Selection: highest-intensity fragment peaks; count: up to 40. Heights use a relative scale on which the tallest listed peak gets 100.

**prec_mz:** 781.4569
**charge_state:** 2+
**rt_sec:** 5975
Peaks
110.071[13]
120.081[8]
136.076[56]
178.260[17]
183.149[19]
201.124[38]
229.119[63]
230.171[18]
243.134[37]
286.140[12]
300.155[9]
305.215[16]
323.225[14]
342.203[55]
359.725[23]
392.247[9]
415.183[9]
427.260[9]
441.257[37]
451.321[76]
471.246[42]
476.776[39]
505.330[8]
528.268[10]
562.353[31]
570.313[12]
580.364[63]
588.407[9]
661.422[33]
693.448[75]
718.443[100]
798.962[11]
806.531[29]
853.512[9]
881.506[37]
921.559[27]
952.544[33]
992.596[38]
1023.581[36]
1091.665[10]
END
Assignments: {"451.321": "y1 +K[TMTpro]", "580.364": "y2 +E", "693.448": "y3 +L", "806.531": "y4 +I", "921.559": "y5 +D", "992.596": "y6 +A", "1091.665": "y7 +V", "229.119": "b2 +DL", "342.203": "b3 +L", "471.246": "b4 +E", "570.313": "b5 +V", "562.353": "y2-H2O", "201.124": "a2", "243.134": "internal LE", "286.140": "internal VAD", "300.155": "internal EVA", "415.183": "internal EVAD", "305.215": "intact tag"}
Likeliest peptide: DLLEVADILEK[TMTpro] (very high, 99%)
Modifications: a TMTpro tag on K11
Elemental formula: C64[13C]7H121N13[15N]2O23
Theoretical neutral mass: 1560.8935 Da
Error: +3.7 ppm
Cleavages seen: 9 of 10
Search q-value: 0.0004
Protein match: GrpE protein homolog 1, mitochondrial (Grpel1, Q99LP6)

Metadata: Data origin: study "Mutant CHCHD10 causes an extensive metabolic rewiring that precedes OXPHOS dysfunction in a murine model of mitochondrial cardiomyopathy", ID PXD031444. The analysed material came from Mus musculus. The sample: material: heart. Protease: trypsin. Measured on Orbitrap Fusion Lumos (HCD).